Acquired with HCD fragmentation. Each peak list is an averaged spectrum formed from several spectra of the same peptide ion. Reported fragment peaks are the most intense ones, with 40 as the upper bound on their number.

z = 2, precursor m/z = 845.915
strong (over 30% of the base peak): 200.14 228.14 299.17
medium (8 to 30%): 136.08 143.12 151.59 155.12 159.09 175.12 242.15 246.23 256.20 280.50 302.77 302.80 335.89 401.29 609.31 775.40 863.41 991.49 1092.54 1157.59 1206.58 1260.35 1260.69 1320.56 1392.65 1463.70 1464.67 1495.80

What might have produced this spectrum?
(cam)-GIAWNTQSEMDLLR
Conf.: 99%

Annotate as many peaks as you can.
y1 = 175.12, y3 = 401.29, y7 = 863.41, y8 = 991.49, y9 = 1092.54, y10 = 1206.58, y11 = 1392.65, y12 = 1463.70, b2 = 228.14, b3 = 299.17, a2 = 200.14, imm(W) = 159.09

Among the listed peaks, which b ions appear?
b2 and b3.

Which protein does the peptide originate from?
Respiratory nitrate reductase 1 alpha chain (narG, P09152), residues 916 to 929.

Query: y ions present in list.
y1, y3, y7, y8, y9, y10, y11 and y12.

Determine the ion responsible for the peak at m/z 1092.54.
Peak m/z 1092.54 -> y9: the last 9 residues (TQSEMDLLR), charge 1+.